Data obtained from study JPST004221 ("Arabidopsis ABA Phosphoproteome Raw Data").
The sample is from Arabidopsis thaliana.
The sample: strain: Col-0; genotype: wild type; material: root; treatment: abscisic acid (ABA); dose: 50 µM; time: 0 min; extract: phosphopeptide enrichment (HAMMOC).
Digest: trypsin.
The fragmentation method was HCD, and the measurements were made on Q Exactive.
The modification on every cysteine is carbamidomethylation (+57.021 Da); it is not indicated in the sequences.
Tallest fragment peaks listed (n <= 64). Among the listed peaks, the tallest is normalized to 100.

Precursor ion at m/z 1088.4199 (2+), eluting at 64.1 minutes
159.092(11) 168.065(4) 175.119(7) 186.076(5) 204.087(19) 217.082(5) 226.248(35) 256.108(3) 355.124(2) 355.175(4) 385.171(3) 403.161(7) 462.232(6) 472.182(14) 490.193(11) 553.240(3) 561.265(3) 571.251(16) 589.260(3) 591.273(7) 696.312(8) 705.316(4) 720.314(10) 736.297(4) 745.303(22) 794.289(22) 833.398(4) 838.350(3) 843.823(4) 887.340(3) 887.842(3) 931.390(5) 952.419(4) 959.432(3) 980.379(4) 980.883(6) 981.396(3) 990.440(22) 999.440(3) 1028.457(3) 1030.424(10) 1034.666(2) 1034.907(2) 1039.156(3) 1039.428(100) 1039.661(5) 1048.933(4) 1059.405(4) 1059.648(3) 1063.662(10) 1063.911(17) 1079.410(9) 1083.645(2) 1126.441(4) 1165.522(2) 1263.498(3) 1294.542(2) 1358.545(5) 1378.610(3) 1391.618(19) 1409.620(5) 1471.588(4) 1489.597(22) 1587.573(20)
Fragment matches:
159.092  imm(W)
175.119  y1+
217.082  b2+
403.161  b3+
462.232  y4+
472.182  b4-H2O+
490.193  b4+
561.265  a5+
571.251  b5-H2O+
589.260  b5+
591.273  y5+
720.314  y6+
745.303  y13-H3PO4++
794.289  y13++
833.398  y7+
838.350  y15-H3PO4++
843.823  y14++
887.340  y15++
887.842  b16-H3PO4++
931.390  y16-H3PO4++
952.419  b8+
980.379  y16++
980.883  y16++ iso1
1039.428  parent-H3PO4++
1079.410  parent-H2O++
1126.441  y10-H3PO4+
1263.498  y11-H3PO4+
1358.545  b12-H3PO4+
1489.597  y13-H3PO4+
1587.573  y13+
Best hit: SEWSVPEHS(+79.97)GS(+79.97)IEETGER
Match probability: 99%
PTMs: phosphorylation on S9 and phosphorylation on S11
Elemental formula: C84H128N24O40P2
Precursor error: +2.6 ppm
Matched intensity: 60%
Cleavages seen: 10 of 17